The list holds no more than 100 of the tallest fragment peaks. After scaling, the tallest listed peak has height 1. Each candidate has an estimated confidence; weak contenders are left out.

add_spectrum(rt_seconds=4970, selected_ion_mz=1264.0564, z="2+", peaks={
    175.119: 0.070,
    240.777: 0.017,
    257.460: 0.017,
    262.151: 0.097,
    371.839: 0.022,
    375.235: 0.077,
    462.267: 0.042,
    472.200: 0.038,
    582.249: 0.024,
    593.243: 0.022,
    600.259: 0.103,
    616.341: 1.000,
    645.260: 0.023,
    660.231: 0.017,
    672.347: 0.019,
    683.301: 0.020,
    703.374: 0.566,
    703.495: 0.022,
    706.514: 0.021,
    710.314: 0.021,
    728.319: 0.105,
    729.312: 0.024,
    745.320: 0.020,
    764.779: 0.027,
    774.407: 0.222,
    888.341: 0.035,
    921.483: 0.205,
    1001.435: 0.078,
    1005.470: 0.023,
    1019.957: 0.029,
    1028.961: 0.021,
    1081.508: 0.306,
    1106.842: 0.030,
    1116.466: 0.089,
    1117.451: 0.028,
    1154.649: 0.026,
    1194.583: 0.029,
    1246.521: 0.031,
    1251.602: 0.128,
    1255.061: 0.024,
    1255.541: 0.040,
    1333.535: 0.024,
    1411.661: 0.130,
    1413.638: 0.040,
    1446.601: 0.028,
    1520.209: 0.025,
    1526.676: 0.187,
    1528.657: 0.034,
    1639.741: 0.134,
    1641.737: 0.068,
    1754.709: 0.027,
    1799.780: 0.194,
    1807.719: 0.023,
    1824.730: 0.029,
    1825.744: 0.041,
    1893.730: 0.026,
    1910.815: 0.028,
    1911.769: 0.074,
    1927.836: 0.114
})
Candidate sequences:
- VEDGAQQC[+57.0215]LDC[+57.0215]GLC[+57.0215]FASPGSLSR [99%]
PTMs: carbamidomethylation on C8, carbamidomethylation on C11 and carbamidomethylation on C14; Chemical formula: C102H163N31O38S3; Calculated mass: 2526.0937 Da; Mass error: +1.8 ppm; From protein: Zinc finger protein 687 (ZNF687, Q8N1G0); Residues: 1130-1152; Precursor neutral mass: 2526.098 Da
Annotated peaks: 175.119 (y1+), 262.151 (y2+), 375.235 (y3+), 462.267 (y4+), 616.341 (y6+), 703.374 (y7+), 774.407 (y8+), 921.483 (y9+), 1081.508 (y10+), 1194.583 (y11+), 1251.602 (y12+), 1411.661 (y13+), 1526.676 (y14+), 1639.741 (y15+), 1799.780 (y16+), 1927.836 (y17+), 472.200 (b5+), 600.259 (b6+), 728.319 (b7+), 888.341 (b8+), 1001.435 (b9+), 1116.466 (b10+), 1333.535 (b12+), 1446.601 (b13+), 1824.730 (b16+), 1911.769 (b17+), 1910.815 (y17-NH3+), 1019.957 (y18-NH3++), 582.249 (b6-H2O+), 710.314 (b7-H2O+), 1807.719 (b16-NH3+), 1893.730 (b17-H2O+), 1255.061 (precursor-H2O++), 1255.541 (precursor-NH3++), 1825.744 (b16+ M+1)

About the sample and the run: The sample analysed here came from Homo sapiens. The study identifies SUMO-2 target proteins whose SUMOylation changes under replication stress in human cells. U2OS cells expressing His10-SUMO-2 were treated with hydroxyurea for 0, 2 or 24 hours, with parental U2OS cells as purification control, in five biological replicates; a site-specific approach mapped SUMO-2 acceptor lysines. Experimental condition: strain: U2OS; treatment: hydroxyurea; time: 24 h; extract: His10-SUMO-2 conjugate purification (denaturing). The digestion used trypsin. Which fragmentation method? HCD.